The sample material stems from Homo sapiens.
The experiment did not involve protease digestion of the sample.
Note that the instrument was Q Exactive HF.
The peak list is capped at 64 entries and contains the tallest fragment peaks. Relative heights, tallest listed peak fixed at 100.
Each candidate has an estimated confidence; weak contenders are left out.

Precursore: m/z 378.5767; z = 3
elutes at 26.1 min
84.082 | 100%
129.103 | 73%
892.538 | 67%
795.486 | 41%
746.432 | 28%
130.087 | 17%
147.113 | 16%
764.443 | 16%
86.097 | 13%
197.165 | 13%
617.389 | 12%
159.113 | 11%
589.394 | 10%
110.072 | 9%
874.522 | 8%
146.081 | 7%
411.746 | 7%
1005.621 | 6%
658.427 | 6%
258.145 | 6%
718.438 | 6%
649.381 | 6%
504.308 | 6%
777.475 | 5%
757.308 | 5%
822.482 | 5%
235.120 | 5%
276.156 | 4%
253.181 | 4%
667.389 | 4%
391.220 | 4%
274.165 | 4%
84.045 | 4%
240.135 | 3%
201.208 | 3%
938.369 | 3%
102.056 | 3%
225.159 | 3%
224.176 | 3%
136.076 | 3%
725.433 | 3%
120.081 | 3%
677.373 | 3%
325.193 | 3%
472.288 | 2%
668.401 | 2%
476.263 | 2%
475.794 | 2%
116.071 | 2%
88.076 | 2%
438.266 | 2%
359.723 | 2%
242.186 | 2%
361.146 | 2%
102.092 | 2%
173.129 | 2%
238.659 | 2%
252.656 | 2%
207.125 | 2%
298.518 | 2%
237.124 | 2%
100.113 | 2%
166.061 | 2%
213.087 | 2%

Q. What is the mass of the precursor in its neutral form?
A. 1132.708 Da. Working: subtract the proton mass 1.00728 from the m/z, then multiply by 3.

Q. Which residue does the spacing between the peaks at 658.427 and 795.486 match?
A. Gap 137.059: histidine (H), residue mass 137.059.

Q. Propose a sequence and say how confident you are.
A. KLPHRLIEK
Est. probability: 0.99

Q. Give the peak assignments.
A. E-H2O immonium 84.05, K-NH3 immonium 84.08, L/I immonium 86.10, E immonium 102.06, H immonium 110.07, y1-H2O+ 129.10, y1-NH3+ 130.09, y1+ 147.11, b2-H2O+ 224.18, b2-NH3+ 225.16, b2+ 242.19, y2-H2O+ 258.15, y2+ 276.16, int(PHR) 391.22, int(LPHR) 504.31, int(PHRLI) 617.39, y5+ 658.43, int(PHRLIE) 746.43, y6-H2O+ 777.48, y6+ 795.49, y7-H2O+ 874.52, y7+ 892.54, y8+ 1005.62

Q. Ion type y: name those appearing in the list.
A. y1, y2, y5, y6, y7 and y8.

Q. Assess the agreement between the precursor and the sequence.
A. The error is +0.2 ppm relative to the theoretical m/z of 378.5766.

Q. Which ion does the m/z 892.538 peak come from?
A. m/z 892.538, ion y7+, the last 7 residues (PHRLIEK), charge 1+.